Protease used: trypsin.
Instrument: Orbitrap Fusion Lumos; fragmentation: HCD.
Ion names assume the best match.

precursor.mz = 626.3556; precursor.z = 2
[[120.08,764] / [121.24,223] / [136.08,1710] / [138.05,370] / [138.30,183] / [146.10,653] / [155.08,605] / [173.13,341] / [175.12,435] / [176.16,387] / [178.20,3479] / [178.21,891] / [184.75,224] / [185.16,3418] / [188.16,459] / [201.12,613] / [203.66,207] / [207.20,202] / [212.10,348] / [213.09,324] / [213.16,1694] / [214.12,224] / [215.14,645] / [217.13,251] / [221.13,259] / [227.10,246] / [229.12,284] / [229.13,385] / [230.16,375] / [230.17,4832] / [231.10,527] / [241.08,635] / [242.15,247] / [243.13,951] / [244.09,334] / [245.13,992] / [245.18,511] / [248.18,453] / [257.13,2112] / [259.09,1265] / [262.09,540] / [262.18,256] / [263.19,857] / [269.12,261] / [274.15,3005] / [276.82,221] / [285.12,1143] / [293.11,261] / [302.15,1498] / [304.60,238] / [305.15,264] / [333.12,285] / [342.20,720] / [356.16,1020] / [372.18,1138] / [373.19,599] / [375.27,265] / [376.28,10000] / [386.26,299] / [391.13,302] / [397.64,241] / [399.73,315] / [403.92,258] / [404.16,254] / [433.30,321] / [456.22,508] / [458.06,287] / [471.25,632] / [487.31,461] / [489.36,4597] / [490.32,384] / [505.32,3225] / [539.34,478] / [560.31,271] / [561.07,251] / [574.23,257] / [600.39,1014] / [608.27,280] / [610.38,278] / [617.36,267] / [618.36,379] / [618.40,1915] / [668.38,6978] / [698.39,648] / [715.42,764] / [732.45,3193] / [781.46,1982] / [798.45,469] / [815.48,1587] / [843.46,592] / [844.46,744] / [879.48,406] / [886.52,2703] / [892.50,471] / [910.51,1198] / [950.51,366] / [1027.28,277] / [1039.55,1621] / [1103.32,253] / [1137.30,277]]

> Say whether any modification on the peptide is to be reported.
Yes (a TMT 6/10/11-plex tag on K8).

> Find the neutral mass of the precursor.
Neutral mass = 2 × (m/z − 1.00728) = 1250.697 Da.

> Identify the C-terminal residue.
It is lysine (K).

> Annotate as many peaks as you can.
y1+	376.28
y2+	505.32
y3+	668.38
y4+	781.46
y5+	910.51
y6+	1039.55
b2+	213.16
b3+	342.20
b4+	471.25
y2-H2O+	487.31
y5-H2O+	892.50
a2+	185.16
int(IEE)	372.18
imm. Y	136.08
intact tag	230.17

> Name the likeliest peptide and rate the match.
VIEEIYEK[+229.1629] 0.99

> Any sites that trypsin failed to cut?
It has none.

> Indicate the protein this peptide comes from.
RNA helicase aquarius (Aqr, Q8CFQ3), residues 45 to 52.

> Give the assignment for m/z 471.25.
Identity of m/z 471.25: b4+ - the first 4 residues (VIEE), charge 1+.

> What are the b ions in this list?
b2, b3 and b4.